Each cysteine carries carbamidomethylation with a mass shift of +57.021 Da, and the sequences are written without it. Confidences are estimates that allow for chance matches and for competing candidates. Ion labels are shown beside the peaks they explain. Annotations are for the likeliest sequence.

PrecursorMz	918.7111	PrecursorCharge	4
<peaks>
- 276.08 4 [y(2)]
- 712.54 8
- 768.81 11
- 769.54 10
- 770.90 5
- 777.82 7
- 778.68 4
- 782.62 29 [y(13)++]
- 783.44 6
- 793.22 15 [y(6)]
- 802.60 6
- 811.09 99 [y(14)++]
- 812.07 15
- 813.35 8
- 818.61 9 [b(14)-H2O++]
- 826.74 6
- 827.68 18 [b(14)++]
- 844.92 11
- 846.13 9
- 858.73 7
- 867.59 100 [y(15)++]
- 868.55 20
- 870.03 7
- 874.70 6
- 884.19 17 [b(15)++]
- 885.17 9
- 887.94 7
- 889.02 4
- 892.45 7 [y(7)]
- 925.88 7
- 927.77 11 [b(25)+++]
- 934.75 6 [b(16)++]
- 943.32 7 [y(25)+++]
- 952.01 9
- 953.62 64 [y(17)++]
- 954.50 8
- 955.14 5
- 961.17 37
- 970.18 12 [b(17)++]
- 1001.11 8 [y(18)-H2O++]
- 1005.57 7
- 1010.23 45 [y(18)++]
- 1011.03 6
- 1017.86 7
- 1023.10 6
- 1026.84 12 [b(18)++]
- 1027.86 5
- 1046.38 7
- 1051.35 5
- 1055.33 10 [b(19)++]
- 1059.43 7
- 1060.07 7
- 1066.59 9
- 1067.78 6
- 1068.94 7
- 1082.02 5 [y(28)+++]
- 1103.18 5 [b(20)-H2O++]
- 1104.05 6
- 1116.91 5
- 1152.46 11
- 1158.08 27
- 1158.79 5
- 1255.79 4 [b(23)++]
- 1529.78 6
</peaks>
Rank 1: SLDLDDWPRELTLVLTAIGNDTANRVWESDTR
ID confidence: very strong
Modified residues: none; Chemical formula: C159H251N45O55; Calculated monoisotopic mass: 3670.8227 Da; Precursor error: -2.0 ppm; Intensity explained: 57%; Measured neutral mass: 3670.815 Da

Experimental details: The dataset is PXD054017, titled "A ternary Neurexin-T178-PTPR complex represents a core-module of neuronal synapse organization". The study's record names Mus musculus and Rattus norvegicus. Recorded for this sample: material: brain membrane fraction; treatment: affinity purification with anti-RTN4R; method: Orbitrap Elite, CID top10. The protease here was trypsin. Fragments were measured at unit resolution, so match them within 0.5 m/z.